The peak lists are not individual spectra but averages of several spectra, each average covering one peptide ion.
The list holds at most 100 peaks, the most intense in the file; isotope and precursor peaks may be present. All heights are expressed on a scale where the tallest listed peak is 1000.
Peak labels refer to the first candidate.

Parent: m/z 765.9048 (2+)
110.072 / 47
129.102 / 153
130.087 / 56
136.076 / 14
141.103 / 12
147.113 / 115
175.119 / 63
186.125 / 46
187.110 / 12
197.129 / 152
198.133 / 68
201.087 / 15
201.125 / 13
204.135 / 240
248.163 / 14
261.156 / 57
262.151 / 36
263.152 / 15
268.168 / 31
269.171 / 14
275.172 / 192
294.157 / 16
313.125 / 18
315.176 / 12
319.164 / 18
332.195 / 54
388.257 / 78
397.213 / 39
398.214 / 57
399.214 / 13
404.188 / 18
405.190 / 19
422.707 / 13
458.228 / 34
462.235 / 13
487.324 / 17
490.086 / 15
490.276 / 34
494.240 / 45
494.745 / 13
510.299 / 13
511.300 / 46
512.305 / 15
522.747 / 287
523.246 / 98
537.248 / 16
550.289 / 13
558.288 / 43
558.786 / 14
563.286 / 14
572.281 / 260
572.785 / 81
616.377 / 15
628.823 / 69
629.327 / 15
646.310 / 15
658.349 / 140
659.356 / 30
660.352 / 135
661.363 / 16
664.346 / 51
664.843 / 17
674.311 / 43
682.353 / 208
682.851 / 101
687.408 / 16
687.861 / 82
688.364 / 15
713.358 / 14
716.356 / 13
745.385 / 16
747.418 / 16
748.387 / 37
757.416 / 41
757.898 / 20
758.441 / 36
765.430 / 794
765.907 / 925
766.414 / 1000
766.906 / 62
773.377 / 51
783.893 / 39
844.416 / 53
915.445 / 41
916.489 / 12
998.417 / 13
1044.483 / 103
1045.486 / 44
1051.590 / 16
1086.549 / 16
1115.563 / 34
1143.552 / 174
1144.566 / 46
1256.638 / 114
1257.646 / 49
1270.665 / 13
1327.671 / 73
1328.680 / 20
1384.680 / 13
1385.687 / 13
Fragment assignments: 147.11 is y1, 204.14 is y2, 275.17 is y3, 388.26 is y4, 487.32 is y5, 616.38 is y6, 687.41 is y7, 758.44 is y8, 1051.59 is y11, 687.86 is y13^2, 537.25 is b5, 674.31 is b6, 773.38 is b7, 844.42 is b8, 422.71 is b8^2, 915.45 is b9, 458.23 is b9^2, 1044.48 is b10, 522.75 is b10^2, 1143.55 is b11, 572.28 is b11^2, 1256.64 is b12, 628.82 is b12^2, 1327.67 is b13, 664.35 is b13^2, 1384.68 is b14, 130.09 is y1-NH3, 186.13 is y2-H2O, 187.11 is y2-NH3, 129.10 is a2, 646.31 is a6, 745.39 is a7, 1115.56 is a11, 765.91 is precursor^2, 201.09 is internal AE, 294.16 is internal VH[+57.0215], 110.07 is H immonium, 523.25 is b10^2 13C, 572.79 is b11^2 13C, 629.33 is b12^2 13C, 664.84 is b13^2 13C, 688.36 is y13^2 13C, 766.41 is precursor^2 13C, 766.91 is precursor^2 13C2, 1045.49 is b10 13C, 1144.57 is b11 13C, 1257.65 is b12 13C, 1328.68 is b13 13C, 1385.69 is b14 13C
What it could be:
#1 GVH[+57.0215]EGHVAAEVIAGK, probability 0.65
#2 GVHEGH[+57.0215]VAAEVIAGK, probability 0.20
#3 GVHE[+57.0215]GHVAAEVIAGK, probability 0.10
These differ only in where the modification sits.

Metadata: Biological source: Escherichia coli. The spectra were recorded with HCD fragmentation.